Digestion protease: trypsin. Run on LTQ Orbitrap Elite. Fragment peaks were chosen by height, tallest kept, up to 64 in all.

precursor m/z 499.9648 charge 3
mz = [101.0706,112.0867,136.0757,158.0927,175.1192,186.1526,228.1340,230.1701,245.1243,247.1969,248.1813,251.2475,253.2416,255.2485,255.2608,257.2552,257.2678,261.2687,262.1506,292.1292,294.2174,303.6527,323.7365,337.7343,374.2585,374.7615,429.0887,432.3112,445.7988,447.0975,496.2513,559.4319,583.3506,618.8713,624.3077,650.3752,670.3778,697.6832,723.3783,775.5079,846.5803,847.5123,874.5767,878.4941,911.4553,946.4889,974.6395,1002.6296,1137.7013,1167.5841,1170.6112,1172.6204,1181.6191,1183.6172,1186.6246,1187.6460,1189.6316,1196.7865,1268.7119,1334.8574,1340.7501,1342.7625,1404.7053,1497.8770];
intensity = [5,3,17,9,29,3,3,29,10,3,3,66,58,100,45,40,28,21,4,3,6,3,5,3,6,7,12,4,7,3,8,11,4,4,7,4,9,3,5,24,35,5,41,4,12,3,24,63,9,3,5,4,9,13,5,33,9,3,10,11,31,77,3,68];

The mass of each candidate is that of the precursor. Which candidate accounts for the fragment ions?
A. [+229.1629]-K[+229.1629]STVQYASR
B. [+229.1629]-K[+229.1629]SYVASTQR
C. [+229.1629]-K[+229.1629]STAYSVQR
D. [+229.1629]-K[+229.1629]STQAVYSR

A, that is, [+229.1629]-K[+229.1629]STVQYASR. Totals of matched b and y ions: 13 for A, 4 for B, 6 for C and 8 for D.

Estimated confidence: very strong
Fragment annotation: Q immonium (101.0706), R-NH3 immonium (112.0867), Y immonium (136.0757), y1-NH3 (158.0927), y1 (175.1192), whole tag (230.1701), y2-NH3 (245.1243), y2 (262.1506), b1^2 (294.2174), y5-H2O^2 (303.6527), b2^2 (337.7343), y4 (496.2513), a1 (559.4319), b6^2 (583.3506), b7^2 (618.8713), y5 (624.3077), y6 (723.3783), b3 (775.5079), a4 (846.5803), b4 (874.5767), y8 (911.4553), a5 (974.6395), b5 (1002.6296), prec (1497.8770)